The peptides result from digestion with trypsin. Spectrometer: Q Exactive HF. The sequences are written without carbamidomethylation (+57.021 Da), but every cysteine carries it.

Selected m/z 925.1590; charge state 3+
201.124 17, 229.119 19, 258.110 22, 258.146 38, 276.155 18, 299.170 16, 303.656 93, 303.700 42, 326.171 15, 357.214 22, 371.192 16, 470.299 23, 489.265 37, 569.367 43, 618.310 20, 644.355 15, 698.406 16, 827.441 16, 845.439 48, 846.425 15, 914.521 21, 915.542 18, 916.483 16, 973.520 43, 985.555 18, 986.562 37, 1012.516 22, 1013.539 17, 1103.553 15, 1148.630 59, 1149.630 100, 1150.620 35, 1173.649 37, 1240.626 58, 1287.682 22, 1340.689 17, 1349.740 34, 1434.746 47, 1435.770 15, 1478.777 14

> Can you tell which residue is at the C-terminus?
Lysine (K).

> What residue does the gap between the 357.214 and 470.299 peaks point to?
Here the gap is 113.085, a match for leucine or isoleucine (L/I) with its residue mass of 113.084.

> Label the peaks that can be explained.
y2 (276.155) | y4 (489.265) | y5 (618.310) | y7 (845.439) | y8 (973.520) | y10 (1173.649) | y11 (1287.682) | y11^2 (644.355) | y12 (1434.746) | b3 (357.214) | b4 (470.299) | b5 (569.367) | b6 (698.406) | b7 (827.441) | b9 (1012.516) | b11 (1240.626) | y2-H2O (258.146) | b18-NH3^2 (1013.539) | int. SL (201.124) | int. LD (229.119) | int. GQL (299.170)

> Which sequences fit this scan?
KLDLVEEGQLDVFNSLKNIENVEK
Reliability: near certain

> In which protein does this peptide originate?
Septation ring formation regulator EzrA (ezrA, Q8DTQ3), residues 394 to 417.

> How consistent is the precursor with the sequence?
The mass error is +0.2 ppm, as the calculated m/z is 925.1588.

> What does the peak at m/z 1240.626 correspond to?
m/z 1240.626 represents b11, namely the first 11 residues (KLDLVEEGQLD), charge 1+.